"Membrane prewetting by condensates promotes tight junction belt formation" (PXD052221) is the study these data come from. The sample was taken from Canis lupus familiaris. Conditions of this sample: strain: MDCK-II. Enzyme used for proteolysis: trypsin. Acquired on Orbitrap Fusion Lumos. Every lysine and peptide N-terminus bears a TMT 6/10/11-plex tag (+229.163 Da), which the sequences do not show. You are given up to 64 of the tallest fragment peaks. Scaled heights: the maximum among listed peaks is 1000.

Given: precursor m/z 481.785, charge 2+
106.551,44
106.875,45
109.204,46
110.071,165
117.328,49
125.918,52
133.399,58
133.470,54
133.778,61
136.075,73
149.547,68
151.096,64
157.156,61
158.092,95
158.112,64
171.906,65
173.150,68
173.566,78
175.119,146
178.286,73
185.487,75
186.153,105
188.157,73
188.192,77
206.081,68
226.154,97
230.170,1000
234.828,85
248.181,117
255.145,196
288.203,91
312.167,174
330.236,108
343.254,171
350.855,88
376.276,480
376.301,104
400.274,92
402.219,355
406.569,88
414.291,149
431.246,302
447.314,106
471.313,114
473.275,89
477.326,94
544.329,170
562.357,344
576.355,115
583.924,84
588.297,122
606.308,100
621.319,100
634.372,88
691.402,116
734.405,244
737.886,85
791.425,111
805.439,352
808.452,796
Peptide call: LAGYGPR 0.95
Calculated monoisotopic mass: 961.5548 Da
Intensity explained: 28%
Bonds covered: 6 of 6
Observed mass: 961.555 Da
Order taken from the database: none
Fragment matches:
m/z 136.08: immonium Y
m/z 158.09: y1-NH3
m/z 175.12: y1
m/z 230.17: whole tag
m/z 255.15: y2-NH3
m/z 312.17: y3-NH3
m/z 343.25: b1
m/z 414.29: b2
m/z 471.31: b3
m/z 473.28: prec-NH3^2
m/z 634.37: b4
m/z 691.40: b5